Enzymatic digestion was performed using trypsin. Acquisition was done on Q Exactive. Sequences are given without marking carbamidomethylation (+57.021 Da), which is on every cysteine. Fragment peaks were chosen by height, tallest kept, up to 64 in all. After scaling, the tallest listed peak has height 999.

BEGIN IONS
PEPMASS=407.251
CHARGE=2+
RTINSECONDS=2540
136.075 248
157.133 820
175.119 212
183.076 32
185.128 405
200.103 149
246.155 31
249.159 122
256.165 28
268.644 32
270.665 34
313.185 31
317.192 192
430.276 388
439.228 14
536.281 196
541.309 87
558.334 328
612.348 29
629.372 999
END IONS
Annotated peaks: y1 175.119 | y2 246.155 | y3 317.192 | y4 430.276 | y5 558.334 | y6 629.372 | b2 185.128 | b3 256.165 | y5-NH3 541.309 | y6-NH3 612.348 | a2 157.133 | internal AQ 200.103 | internal LAQ 313.185
Interpretation: ALAQLAAR
Confidence: very high
PTMs: none
Formula: C35H64N12O10
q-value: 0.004
Observed mass: 812.487 Da
Residues the ladder does not order: A1-L2